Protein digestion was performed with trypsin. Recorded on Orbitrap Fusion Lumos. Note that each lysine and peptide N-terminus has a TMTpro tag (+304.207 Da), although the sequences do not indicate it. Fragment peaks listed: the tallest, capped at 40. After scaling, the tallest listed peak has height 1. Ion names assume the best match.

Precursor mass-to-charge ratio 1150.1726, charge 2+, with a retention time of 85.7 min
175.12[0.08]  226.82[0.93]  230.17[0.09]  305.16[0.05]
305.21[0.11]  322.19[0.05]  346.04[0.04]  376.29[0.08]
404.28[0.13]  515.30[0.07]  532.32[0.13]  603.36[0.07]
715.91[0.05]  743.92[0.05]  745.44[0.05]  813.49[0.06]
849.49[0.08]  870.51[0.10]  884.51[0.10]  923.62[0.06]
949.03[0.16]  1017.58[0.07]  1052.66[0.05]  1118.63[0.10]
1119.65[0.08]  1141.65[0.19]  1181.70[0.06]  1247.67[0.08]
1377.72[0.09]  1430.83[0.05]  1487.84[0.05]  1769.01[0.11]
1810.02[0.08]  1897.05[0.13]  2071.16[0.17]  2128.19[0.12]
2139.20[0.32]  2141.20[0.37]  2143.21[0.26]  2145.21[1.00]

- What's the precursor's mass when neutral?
  2298.331 Da, from (m/z − 1.00728) × 2.

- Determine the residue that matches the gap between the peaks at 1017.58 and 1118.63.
  The residue mass of threonine (T) is 101.05, which matches the gap of 101.05.

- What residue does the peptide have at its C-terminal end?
  R, that is, arginine.

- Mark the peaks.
  y1 +R at 175.12; y2 +F at 322.19; y4 +PL at 532.32; y5 +A at 603.36; y7 +PL at 813.49; y8 +G at 870.51; y9 +F at 1017.58; y10 +T at 1118.63; y11 +E at 1247.67; b1 +V at 404.28; b3 +SK at 923.62; b4 +E at 1052.66; b5 +E at 1181.70; b8^2 +TFG at 743.92; b11^2 +PLA at 884.51; y2-NH3 at 305.16; y4-NH3 at 515.30; a1 at 376.29; precursor-NH3^2 at 1141.65; whole tag at 305.21

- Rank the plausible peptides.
  VSKEETFGPLAPLFR
P(correct): 99%
Also possible: -

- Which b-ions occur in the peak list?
  b1, b3, b4, b5, b8 and b11.

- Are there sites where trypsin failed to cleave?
  1 in total, after K3.